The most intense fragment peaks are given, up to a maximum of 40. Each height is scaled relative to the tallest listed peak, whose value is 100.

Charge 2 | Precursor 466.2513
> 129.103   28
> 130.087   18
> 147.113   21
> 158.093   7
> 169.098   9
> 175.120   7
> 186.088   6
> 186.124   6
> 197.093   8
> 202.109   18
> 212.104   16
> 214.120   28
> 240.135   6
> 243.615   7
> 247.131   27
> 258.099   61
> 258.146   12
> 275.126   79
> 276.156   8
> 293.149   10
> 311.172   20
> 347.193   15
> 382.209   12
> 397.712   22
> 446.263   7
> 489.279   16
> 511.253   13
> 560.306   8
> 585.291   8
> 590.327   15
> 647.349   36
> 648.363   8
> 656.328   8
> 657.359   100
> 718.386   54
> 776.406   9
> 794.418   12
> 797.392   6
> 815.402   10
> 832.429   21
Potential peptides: {"VNAGTSLNR": "99%"}
Molecular formula: C37H66N14O14
Matched intensity: 27%
Backbone bonds with an ion: 6 of 8
Observed mass: 930.488 Da
Peaks accounted for:
y1	175.120
y4	489.279
y5	590.327
y6	647.349
y7	718.386
y8	832.429
b2	214.120
y1-NH3	158.093
y8-NH3	815.402
b2-NH3	197.093
a2	186.124

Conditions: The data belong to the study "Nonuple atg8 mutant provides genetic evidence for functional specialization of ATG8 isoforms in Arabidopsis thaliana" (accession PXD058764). Biological source: Arabidopsis thaliana. Seedlings in ½ MS or nitrogen-free ½ MS overnight, 50 µM biotin 1 h; streptavidin pull-down, on-bead trypsin digestion; nanoLC C18 120 min gradient, Orbitrap Exploris 480 DDA with FAIMS (CV −45/−60/−75 V). The sample: strain: Col-0; material: seedlings, 7-day-old; extract: streptavidin pull-down of biotinylated proteins, on-bead trypsin digest. Proteolytic enzyme: trypsin. Measured on Orbitrap Exploris 480 (HCD).